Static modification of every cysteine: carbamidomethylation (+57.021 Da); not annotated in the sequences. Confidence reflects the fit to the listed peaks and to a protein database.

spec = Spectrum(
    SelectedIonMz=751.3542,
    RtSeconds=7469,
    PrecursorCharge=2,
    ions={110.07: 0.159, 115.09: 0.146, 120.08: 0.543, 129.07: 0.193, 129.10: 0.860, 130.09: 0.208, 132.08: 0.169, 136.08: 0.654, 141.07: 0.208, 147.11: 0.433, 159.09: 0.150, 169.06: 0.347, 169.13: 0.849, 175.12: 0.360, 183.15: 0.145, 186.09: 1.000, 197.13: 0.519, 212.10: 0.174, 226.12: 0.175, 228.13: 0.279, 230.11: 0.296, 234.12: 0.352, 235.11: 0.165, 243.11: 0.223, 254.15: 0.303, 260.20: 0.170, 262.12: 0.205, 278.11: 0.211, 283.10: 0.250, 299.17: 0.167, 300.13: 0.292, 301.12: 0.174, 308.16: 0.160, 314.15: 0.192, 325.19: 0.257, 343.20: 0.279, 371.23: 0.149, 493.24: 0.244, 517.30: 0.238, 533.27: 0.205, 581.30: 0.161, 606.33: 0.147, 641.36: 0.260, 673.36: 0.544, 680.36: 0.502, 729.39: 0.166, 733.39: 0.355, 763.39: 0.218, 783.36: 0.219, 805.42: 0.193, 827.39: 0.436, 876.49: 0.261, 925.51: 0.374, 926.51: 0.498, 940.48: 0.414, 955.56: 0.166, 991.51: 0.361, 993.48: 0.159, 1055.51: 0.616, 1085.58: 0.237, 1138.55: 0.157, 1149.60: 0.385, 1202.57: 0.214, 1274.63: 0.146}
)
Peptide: ANNFDLM(ox)YEQIK (prob. 99%)
Chemical formula: C66H100N16O22S
Theoretical neutral mass: 1500.6919 Da
Precursor error: +1.3 ppm
Matched intensity: 42%
Bond coverage: 9 of 11
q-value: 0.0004
Observed mass: 1500.694 Da
Residues the ladder does not order: A1-N2, E9-Q10
Peak annotations: 147.11 is y1; 260.20 is y2; 517.30 is y4; 680.36 is y5; 827.39 is y6; 940.48 is y7; 1055.51 is y8; 1202.57 is y9; 186.09 is b2; 300.13 is b3; 129.10 is y1-18; 130.09 is y1-17; 371.23 is y3-17; 763.39 is y6-64; 876.49 is y7-64; 991.51 is y8-64; 169.06 is b2-17; 283.10 is b3-17; 120.08 is Imm-F; 136.08 is Imm-Y

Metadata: Organism of origin: Phormidium sp. OSCR. Sample conditions: material: cell pellet; treatment: 13C-bicarbonate (2% 13C); setting: stirred photobioreactor, 16:8 h light:dark. The digestion used trypsin. Instrument = Q Exactive; fragmentation = HCD.